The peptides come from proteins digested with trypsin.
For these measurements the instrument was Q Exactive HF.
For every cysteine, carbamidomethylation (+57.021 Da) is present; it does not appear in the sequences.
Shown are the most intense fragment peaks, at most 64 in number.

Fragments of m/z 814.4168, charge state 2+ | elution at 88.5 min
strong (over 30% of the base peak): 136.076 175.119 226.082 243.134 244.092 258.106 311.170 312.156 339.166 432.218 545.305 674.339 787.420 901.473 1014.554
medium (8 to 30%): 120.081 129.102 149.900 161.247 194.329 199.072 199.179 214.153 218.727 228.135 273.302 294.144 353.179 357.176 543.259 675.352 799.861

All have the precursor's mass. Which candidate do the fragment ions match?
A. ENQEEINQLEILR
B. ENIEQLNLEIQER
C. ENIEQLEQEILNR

Answer: B

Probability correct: 0.99
Explained peaks: y_1+ 175.119, b_2-H2O+ 226.082, NI internal 228.135, IE internal 243.134, b_2+ 244.092, EQ internal 258.106, b_3-H2O+ 339.166, b_3+ 357.176, y_3+ 432.218, y_4+ 545.305, y_5+ 674.339, y_6+ 787.420, y_7+ 901.473, y_8+ 1014.554